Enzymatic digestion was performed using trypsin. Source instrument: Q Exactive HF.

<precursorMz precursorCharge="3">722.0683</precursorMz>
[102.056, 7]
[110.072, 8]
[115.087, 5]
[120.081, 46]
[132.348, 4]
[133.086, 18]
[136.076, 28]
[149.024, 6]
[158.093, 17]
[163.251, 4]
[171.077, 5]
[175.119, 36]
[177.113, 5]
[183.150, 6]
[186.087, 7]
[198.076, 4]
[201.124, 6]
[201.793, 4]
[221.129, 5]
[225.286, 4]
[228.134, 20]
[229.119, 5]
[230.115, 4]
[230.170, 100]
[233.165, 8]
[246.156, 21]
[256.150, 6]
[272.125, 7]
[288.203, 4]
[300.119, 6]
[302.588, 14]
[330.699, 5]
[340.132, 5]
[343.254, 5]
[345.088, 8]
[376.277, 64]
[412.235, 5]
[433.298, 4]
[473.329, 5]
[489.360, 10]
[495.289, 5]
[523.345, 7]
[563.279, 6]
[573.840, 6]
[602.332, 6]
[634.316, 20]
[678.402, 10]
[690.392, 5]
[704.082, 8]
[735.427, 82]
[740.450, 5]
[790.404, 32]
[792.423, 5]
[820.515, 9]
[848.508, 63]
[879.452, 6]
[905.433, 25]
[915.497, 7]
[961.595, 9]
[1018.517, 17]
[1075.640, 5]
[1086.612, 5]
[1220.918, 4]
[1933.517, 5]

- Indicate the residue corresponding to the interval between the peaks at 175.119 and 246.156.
  A gap of 71.037 fits alanine (A), residue mass 71.037.

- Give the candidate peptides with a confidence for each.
  [TMT6plex]-LTFSGLLNALDGVASTEAR
Probability correct: 0.99

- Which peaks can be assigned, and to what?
  imm. E 102.056, imm. F 120.081, y1-NH3 158.093, y1 175.119, internal NA 186.087, internal LD-CO 201.124, internal LN 228.134, internal LD 229.119, y4-NH3 2+ 230.115, tag ion 230.170, y2 246.156, internal DGV 272.125, b1 343.254, y5 563.279, y6 634.316, b4 678.402, b5 735.427, y8 790.404, a6 820.515, b6 848.508, y9 905.433, b7 961.595, y10 1018.517, b8 1075.640

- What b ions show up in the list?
  b1, b4, b5, b6, b7 and b8.

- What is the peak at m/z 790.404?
  The ion observed at m/z 790.404 is y8. It represents the last 8 residues (GVASTEAR), charge 1+.

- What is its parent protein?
  Mitochondrial chaperone BCS1 (Bcs1l, Q9CZP5), residues 307 to 325.

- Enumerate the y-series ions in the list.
  y1, y2, y5, y6, y8, y9 and y10.